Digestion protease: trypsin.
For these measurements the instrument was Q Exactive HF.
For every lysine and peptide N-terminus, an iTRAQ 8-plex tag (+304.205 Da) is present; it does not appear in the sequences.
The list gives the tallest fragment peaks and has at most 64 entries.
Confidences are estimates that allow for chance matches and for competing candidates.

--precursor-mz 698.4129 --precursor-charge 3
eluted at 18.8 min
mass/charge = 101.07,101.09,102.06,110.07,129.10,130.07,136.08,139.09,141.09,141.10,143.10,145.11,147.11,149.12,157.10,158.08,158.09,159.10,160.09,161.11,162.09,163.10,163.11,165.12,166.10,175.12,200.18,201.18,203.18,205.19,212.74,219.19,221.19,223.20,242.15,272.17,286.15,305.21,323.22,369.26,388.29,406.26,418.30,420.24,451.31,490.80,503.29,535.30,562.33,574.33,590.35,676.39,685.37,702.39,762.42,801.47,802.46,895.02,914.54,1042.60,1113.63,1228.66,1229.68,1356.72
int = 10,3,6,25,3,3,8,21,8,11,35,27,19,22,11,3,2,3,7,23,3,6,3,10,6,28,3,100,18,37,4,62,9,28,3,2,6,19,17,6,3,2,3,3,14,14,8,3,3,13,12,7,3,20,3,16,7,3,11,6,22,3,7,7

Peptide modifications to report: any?
No.

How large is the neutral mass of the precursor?
Applying (m/z − 1.00728) × 3 yields 2092.217 Da.

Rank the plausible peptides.
1. KQDAQLVQASIQR (almost certain, 99%)

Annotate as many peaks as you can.
101.07 = Imm-Q | 158.09 = y1-NH3 | 175.12 = y1 | 286.15 = y2-NH3 | 305.21 = intact tag | 369.26 = b1^2+ | 490.80 = b3^2+ | 503.29 = y4 | 574.33 = y5 | 590.35 = b5^2+ | 702.39 = y6 | 801.47 = y7 | 914.54 = y8 | 1042.60 = y9 | 1113.63 = y10 | 1228.66 = y11 | 1356.72 = y12

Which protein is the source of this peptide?
ATPase H+ transporting V1 subunit E1b (A0A3Q1FGR3), residues 138 to 150.

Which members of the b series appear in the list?
b1, b3 and b5.